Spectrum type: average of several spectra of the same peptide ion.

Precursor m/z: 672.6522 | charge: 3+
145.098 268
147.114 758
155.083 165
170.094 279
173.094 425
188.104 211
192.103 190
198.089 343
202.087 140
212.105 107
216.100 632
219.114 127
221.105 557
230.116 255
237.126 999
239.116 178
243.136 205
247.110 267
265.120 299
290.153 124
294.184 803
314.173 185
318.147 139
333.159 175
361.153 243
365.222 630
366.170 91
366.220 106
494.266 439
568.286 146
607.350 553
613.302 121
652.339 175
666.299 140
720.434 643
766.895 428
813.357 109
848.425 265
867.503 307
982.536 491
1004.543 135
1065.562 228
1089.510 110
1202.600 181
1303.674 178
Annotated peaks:
| m/z | ion |
|---|---|
| 294.184 | y(2) |
| 147.114 | y(1) |
| 720.434 | y(6) |
| 365.222 | y(3) |
| 607.350 | y(5) |
| 982.536 | y(8) |
| 494.266 | y(4) |
| 867.503 | y(7) |
| 314.173 | internal-IEA |
| 366.220 | y(3) isotope |
| 366.170 | internal-TYT |
Top candidate: [Succinyl]-ATYTQTHMDFIIEAFK (confidence 99%)
Formula: C92H134N20O29S; Backbone bonds with an ion: 8 of 15; Residues whose order the peaks leave open: A1-M8

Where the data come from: The sample was taken from Escherichia coli. Dissociation method: HCD.